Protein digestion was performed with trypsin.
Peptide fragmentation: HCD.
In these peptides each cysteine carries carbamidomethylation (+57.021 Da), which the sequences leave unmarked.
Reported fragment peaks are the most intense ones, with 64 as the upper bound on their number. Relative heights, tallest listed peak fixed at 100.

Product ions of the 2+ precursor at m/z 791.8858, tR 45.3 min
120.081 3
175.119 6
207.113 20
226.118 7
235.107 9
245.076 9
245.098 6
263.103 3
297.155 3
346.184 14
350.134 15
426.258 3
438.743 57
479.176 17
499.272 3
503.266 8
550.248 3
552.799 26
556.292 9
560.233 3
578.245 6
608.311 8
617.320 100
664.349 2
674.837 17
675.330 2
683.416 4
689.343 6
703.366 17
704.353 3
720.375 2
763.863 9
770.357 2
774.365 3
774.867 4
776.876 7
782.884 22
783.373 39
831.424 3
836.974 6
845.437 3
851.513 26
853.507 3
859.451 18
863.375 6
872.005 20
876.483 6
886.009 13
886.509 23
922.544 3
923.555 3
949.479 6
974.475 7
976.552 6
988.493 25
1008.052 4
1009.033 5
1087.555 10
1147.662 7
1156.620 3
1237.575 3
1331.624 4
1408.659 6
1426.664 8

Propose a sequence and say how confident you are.
SFDEVEGVFGR(me)GGGR
Certainty: 0.99

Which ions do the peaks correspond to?
y1+ (175.12), y4+ (346.18), y9+ (876.48), y9++ (438.74), y10++ (503.27), y11++ (552.80), y12++ (617.32), y13++ (674.84), b2+ (235.11), b3+ (350.13), b4+ (479.18), b5+ (578.25), b8+ (863.38), b11+ (1237.58), b14+ (1408.66), y5-NH3+ (499.27), y6-NH3+ (556.29), y7-NH3+ (703.37), y9-NH3+ (859.45), y10-NH3+ (988.49), y11-NH3+ (1087.56), y12-H2O++ (608.31), y13-NH3+ (1331.62), b5-H2O+ (560.23), a2+ (207.11), a5+ (550.25), precursor-H2O++ (782.88), precursor-NH3++ (783.37), internal DE (245.08), internal FD (263.10), imm F (120.08)

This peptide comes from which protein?
GRB10-interacting GYF protein 2 (GIGYF2, Q6Y7W6), residues 139 to 153.

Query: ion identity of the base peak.
The ion y12++ gives the peak at m/z 617.320; it corresponds to the last 12 residues (EVEGVFGRGGGR), charge 2+.

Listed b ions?
b2, b3, b4, b5, b8, b11 and b14.